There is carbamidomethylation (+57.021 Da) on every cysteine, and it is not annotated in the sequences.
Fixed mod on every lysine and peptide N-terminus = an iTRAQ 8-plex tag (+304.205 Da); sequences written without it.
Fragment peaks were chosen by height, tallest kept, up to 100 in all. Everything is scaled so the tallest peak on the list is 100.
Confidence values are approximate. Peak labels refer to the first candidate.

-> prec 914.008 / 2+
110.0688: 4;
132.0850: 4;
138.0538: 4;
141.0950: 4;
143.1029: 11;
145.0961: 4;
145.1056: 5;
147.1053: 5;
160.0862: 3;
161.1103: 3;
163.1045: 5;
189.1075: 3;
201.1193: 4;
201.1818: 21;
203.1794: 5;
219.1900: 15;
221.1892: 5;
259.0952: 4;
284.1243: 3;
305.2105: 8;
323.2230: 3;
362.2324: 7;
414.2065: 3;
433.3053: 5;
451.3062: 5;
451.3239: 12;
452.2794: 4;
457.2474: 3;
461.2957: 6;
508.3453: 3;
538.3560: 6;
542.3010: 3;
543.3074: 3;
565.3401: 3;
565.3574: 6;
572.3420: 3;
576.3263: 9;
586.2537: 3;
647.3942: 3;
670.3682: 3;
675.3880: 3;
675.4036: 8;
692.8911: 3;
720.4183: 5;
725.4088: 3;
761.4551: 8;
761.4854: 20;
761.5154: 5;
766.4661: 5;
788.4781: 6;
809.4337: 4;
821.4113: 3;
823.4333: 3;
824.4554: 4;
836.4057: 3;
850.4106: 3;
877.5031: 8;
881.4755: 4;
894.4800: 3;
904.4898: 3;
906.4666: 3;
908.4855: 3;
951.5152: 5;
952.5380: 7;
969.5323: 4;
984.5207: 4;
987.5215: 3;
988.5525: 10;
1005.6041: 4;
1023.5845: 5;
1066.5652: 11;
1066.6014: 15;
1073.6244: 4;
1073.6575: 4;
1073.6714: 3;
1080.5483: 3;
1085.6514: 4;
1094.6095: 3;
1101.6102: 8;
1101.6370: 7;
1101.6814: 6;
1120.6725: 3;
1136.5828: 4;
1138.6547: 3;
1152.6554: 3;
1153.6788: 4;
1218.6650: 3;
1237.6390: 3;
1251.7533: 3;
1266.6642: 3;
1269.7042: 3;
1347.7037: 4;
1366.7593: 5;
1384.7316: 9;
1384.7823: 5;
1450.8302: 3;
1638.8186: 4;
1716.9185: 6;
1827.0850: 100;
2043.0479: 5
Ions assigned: y1 +K at 451.3239 | y2 +G at 508.3453 | y3 +G at 565.3574 | y5 +PV at 761.4854 | y8 +LYD at 1152.6554 | y10 +DV at 1366.7593 | b1 +G at 362.2324 | b2 +V at 461.2957 | b3 +D at 576.3263 | b4 +V at 675.4036 | b5 +L at 788.4781 | b7 +YD at 1066.5652 | y4-NH3 at 647.3942 | a2 at 433.3053 | whole tag at 305.2105
Rank 1: GVDVLYDPVGGK
Conf.: 99%
Formula: C69[13C]14H135N19[15N]2O24; Calculated mass: 1826.0399 Da; Cleavages seen: 9 of 11; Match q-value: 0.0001; Measured neutral mass: 1826.001 Da; Residues whose order the peaks leave open: Y6-D7, P8-V9

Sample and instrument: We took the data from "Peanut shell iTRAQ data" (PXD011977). Sampled organism(s): Arachis hypogaea. Conditions of this sample: run type: fraction series; material: shell; extract: high-pH reversed-phase peptide fraction; itraq channels: mixed treatment conditions. Peptides were generated by digestion with trypsin. Acquired on TripleTOF 5600.